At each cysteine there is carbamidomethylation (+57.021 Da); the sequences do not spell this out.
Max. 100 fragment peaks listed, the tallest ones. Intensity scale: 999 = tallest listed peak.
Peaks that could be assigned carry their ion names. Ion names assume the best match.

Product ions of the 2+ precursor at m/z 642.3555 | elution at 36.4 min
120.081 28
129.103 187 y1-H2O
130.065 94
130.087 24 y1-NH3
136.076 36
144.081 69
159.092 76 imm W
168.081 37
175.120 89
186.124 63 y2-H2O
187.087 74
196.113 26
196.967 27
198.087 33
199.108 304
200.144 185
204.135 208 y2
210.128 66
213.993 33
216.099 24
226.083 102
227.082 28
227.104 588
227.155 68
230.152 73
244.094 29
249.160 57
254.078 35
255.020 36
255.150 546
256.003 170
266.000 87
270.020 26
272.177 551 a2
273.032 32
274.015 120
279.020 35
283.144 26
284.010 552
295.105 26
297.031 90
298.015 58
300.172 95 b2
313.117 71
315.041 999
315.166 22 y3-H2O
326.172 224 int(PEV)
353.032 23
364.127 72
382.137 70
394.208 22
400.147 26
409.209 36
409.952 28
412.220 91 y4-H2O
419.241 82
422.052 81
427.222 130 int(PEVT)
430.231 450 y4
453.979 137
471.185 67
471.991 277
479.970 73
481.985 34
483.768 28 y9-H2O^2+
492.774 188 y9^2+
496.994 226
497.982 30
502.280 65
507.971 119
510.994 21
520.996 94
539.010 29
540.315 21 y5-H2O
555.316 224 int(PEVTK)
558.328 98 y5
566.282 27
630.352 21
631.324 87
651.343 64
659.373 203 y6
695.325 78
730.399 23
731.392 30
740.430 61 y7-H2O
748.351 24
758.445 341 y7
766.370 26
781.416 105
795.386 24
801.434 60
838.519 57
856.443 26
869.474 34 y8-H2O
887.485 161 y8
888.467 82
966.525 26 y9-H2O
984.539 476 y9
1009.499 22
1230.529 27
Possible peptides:
  WLPEVTKPEGK	confident
PTMs: none
Formula: C60H94N14O17
Calculated mass: 1282.6921 Da
Error: +3.4 ppm
Intensity explained: 35%
Bonds covered: 7 of 10
Protein's organism: Homo sapiens
Stretches of unproven order: W1-L2, P8-E9, G10-K11

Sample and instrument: Species: Homo sapiens. MS2 fragmentation method: HCD.